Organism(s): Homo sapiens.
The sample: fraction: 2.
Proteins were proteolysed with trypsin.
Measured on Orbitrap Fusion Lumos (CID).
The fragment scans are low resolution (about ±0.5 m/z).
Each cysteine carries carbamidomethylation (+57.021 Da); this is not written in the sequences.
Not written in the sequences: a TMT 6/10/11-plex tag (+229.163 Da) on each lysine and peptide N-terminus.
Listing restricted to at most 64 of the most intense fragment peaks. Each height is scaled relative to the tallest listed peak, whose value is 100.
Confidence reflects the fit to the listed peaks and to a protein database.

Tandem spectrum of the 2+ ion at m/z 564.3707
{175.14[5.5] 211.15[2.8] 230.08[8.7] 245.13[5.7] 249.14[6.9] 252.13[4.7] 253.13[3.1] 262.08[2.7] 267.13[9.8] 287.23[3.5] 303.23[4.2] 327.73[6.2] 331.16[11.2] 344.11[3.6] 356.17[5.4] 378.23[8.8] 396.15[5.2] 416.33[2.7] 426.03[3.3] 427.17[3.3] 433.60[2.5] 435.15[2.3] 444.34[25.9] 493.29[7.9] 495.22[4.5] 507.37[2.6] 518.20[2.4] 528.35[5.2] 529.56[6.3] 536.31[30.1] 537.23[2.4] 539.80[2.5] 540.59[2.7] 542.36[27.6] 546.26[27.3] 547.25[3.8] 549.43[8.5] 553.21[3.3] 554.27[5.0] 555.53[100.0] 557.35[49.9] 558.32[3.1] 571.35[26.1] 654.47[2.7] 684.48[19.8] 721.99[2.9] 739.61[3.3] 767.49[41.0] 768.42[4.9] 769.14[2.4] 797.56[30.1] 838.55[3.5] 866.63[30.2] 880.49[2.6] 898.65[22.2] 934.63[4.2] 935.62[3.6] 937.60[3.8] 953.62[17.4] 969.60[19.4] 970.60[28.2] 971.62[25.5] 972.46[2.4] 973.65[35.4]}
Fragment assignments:
175.14,y1
245.13,y2-NH3
262.08,y2
303.23,a1
331.16,b1
344.11,y3-NH3
416.33,a2
444.34,b2
555.53,precursor-H2O++
557.35,b3
558.32,b3 isotope
571.35,y5
654.47,b4
684.48,y6
767.49,b5
768.42,b5 isotope
797.56,y7
866.63,b6
953.62,b7
Candidate sequences:
- TLLPLVSR 99%
PTMs: only the fixed ones; Formula: C49[13C]4H95N12[15N]O13; Mass error: -0.7 ppm; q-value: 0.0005; Source protein: Collagen alpha-1(VII) chain (COL7A1, Q02388)